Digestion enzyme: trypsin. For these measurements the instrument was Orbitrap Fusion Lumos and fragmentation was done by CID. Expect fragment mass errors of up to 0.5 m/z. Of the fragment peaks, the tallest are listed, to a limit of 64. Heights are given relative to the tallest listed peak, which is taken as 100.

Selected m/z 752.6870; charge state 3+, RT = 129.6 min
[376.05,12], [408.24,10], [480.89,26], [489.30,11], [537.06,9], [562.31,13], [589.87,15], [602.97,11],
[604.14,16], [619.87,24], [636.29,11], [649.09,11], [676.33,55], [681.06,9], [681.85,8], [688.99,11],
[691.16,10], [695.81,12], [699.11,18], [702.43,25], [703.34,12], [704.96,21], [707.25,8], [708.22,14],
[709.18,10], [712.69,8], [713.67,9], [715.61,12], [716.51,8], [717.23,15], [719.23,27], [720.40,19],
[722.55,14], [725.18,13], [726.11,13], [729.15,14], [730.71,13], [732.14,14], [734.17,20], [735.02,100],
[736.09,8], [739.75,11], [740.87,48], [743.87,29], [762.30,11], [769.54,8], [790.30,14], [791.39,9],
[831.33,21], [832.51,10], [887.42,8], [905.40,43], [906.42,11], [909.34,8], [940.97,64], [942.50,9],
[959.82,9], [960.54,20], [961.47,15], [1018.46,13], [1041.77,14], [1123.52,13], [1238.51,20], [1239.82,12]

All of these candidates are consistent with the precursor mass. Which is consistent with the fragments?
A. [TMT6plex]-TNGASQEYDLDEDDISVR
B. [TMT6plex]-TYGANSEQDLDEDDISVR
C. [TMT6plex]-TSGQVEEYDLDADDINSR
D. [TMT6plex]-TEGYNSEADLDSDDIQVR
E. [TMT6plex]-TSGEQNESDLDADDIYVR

The answer is C. The number of matched b and y ions is 2 for A, 2 for B, 15 for C, 2 for D and 2 for E.

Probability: 99%
Peak annotations:
- y3, 376.05
- y4, 489.30
- y5, 604.14
- b9++, 619.87
- y11++, 649.09
- b10++, 676.33
- b5, 702.43
- b5 isotope, 703.34
- y6, 719.23
- y7, 790.30
- y7 isotope, 791.39
- b6, 831.33
- b6 isotope, 832.51
- y8, 905.40
- y8 isotope, 906.42
- b15++, 940.97
- b7-H2O, 942.50
- b7, 960.54
- b7 isotope, 961.47
- y9, 1018.46
- b8, 1123.52
- b9, 1238.51